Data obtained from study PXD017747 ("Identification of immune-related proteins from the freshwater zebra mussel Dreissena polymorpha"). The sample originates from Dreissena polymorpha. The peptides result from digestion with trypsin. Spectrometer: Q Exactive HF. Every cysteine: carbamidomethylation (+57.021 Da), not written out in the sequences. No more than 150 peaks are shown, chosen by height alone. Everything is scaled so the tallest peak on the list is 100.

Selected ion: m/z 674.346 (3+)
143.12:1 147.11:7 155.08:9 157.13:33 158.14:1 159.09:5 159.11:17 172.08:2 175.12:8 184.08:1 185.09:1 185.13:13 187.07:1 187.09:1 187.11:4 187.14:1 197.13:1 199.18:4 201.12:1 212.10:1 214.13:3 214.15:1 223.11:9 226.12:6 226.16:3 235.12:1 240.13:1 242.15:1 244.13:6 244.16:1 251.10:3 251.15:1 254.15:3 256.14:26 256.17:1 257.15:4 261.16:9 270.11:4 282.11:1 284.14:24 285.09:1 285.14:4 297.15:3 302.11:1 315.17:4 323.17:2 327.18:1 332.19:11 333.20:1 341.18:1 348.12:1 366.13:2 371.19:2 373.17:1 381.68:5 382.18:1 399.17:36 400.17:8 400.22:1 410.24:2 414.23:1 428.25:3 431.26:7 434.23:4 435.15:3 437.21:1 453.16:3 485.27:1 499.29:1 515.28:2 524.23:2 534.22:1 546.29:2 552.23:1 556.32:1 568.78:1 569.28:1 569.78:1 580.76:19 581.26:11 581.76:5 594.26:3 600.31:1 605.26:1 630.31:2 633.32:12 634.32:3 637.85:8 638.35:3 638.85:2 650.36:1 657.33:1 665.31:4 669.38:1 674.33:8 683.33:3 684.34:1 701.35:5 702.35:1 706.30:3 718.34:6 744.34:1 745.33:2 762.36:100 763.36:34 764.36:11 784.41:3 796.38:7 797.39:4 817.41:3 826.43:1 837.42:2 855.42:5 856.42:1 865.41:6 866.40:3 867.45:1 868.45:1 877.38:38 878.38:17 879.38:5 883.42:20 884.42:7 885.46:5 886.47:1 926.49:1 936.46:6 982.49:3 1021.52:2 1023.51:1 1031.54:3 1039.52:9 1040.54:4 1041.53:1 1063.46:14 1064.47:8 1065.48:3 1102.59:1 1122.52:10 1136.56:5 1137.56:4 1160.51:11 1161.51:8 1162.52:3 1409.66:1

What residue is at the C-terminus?
It is lysine (K).

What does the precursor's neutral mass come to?
Taking the proton mass 1.00728 off the m/z and then multiplying by 3 gives 2020.016 Da.

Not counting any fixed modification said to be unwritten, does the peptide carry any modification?
No reportable modification.

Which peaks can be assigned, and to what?
147.11 (y(1)+); 261.16 (y(2)+); 332.19 (y(3)+); 431.26 (y(4)+); 546.29 (y(5)+); 633.32 (y(6)+); 796.38 (y(7)+); 883.42 (y(8)+); 982.49 (y(9)+); 1136.56 (y(11)+); 568.78 (y(11)++); 1409.66 (y(14)+); 185.13 (b(2)+); 371.19 (b(4)+); 499.29 (b(5)+); 885.46 (b(9)+); 244.13 (y(2)-NH3+); 315.17 (y(3)-NH3+); 414.23 (y(4)-NH3+); 865.41 (y(8)-H2O+); 817.41 (y(16)-NH3++); 434.23 (b(9)-H2O++); 157.13 (a(2)+); 254.15 (PGV internal); 341.18 (PGVS internal); 348.12 (YSD-H2O internal); 366.13 (YSD internal); 373.17 (SDVA internal); 428.25 (IADK internal); 437.21 (VSYS internal); 453.16 (SYSD internal); 158.14 (a(2)+ M+1); 333.20 (y(3)+ M+1); 634.32 (y(6)+ M+1); 797.39 (y(7)+ M+1); 884.42 (y(8)+ M+1); 886.47 (b(9)+ M+1); 1137.56 (y(11)+ M+1)

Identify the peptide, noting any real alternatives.
* AIADKLGDTPGVSYSDVANK: 0.99